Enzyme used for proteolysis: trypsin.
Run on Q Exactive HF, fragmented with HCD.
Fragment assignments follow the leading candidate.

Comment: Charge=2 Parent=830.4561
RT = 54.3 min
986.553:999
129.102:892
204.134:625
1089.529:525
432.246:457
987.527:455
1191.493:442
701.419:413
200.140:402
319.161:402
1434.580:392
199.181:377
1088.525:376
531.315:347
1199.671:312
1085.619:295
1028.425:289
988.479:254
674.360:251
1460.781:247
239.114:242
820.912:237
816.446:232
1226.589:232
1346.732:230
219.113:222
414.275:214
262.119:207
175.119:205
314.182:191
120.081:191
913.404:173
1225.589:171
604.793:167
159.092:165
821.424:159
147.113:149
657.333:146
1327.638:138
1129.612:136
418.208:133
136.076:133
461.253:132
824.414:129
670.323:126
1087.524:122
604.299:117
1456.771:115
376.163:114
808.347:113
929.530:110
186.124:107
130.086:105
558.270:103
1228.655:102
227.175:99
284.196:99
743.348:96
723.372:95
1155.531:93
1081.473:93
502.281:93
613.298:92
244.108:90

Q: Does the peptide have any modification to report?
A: No.

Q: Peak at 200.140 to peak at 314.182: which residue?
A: Here the gap is 114.042, a match for asparagine (N) with its residue mass of 114.043.

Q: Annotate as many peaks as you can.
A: immonium F (120.081), y1-H2O (129.102), y1-NH3 (130.086), y1 (147.113), y2-H2O (186.124), b2 (200.140), y2 (204.134), internal-NF (262.119), b3 (314.182), y3 (319.161), internal-NFN (376.163), internal-FNVG (418.208), y4 (432.246), b4 (461.253), y5 (531.315), b5-NH3 (558.270), b6-NH3 (657.333), b6 (674.360), y7 (701.419), y8 (816.446), y9 (929.530), y10 (986.553), y11 (1085.619), y12 (1199.671), y13 (1346.732), b14 (1456.771), y14 (1460.781)

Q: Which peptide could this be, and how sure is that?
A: AKNFNVGLDGIVLDGK
Reliability: 0.99
Probably co-isolated: IIGWYDNETGYSSR/2 at m/z 830.89, with y1 (175.119), b2 (227.175), b3 (284.196), y8 (913.404), y9 (1028.425), y10 (1191.493)